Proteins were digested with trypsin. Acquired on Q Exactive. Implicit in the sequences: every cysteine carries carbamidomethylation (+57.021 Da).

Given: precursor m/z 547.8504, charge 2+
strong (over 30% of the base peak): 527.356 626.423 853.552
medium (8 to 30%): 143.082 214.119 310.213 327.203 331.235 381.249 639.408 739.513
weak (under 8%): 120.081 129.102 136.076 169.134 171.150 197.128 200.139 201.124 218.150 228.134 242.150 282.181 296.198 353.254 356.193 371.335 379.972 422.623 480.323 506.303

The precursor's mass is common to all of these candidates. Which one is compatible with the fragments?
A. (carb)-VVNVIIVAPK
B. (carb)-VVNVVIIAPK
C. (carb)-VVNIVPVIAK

(carb)-VVNIVPVIAK, option C. The b and y ion matches total 6 for A, 5 for B and 9 for C.

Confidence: good
Fragment annotation: y1-H2O+ (129.102), b1+ (143.082), int(VP-CO) (169.134), int(VP) (197.128), y2-H2O+ (200.139), y2-NH3+ (201.124), int(VN) (214.119), y2+ (218.150), int(NI) (228.134), b2+ (242.150), int(VPV) (296.198), int(IVP) (310.213), int(VNI) (327.203), y3+ (331.235), b3+ (356.193), int(PVIA) (381.249), y5+ (527.356), y6+ (626.423), y7+ (739.513), y8+ (853.552)